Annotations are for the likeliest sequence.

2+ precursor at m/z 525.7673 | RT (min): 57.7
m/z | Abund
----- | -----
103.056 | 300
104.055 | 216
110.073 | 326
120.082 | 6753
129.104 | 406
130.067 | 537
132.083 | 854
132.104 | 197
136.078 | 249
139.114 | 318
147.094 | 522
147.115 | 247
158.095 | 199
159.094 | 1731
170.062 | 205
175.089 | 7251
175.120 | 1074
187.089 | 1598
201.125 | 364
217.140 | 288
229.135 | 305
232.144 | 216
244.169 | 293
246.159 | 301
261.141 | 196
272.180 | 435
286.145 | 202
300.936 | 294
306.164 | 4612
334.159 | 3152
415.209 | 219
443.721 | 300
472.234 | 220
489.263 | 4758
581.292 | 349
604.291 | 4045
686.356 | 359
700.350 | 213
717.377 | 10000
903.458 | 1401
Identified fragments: {"175.12": "y1", "246.16": "y2", "489.26": "y4", "604.29": "y5", "717.38": "y6", "903.46": "y7", "334.16": "b2", "158.10": "y1-NH3", "229.14": "y2-NH3", "415.21": "y3-NH3", "472.23": "y4-NH3", "700.35": "y6-NH3", "443.72": "y7-NH3^2", "306.16": "a2", "286.15": "internal LDG", "120.08": "Imm-F", "159.09": "Imm-W"}
Candidate sequences:
  FWLDGWAR, probability 99%
Intensity explained: 71% | Bond coverage: 6 of 7 | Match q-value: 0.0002 | Observed mass: 1049.520 Da | Order not fixed by the main ion series: G5-W6

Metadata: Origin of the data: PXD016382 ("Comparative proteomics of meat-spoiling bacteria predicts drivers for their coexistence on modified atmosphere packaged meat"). Sample conditions: material: bacterial cells; medium: meat simulation medium; time: exponential growth phase. Proteolytic enzyme: trypsin. Spectra were recorded on Q Exactive HF-X using HCD fragmentation.